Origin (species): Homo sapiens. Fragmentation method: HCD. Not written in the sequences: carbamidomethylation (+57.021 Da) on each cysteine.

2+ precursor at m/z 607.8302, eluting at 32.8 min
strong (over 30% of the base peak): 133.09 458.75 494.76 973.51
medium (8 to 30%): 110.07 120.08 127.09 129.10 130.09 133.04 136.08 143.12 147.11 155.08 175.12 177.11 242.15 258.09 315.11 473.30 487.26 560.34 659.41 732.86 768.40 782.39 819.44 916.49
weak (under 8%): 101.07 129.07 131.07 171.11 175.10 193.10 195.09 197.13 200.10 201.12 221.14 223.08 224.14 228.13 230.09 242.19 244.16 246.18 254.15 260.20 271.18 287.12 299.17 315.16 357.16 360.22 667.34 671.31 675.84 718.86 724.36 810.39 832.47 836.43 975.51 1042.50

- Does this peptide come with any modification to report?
  The answer is no.

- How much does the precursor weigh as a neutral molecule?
  1213.646 Da, from (m/z − 1.00728) × 2.

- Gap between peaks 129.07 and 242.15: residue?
  Gap of 113.08 observed, consistent with residue mass 113.08 for leucine or isoleucine (L/I).

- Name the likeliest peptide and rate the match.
  GAIGPCVSLNVK [99%]

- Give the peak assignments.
  458.75: y8++, 973.51: y9, 147.11: y1, 560.34: y5, 916.49: y8, 819.44: y7, 659.41: y6, 129.10: y1-H2O, 130.09: y1-NH3, 315.11: GPC internal, 487.26: y9++, 242.15: b3, 473.30: y4, 133.04: imm(C(cam)), 360.22: y3, 101.07: a2, 299.17: b4, 357.16: PCV internal, 224.14: b3-H2O, 271.18: a4, 246.18: y2, 129.07: b2, 671.31: PCVSLN internal, 315.16: SLN internal

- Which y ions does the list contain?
  y1, y2, y3, y4, y5, y6, y7, y8 and y9.

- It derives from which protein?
  Protein transport protein Sec23B (SEC23B, Q15437), residues 420 to 431.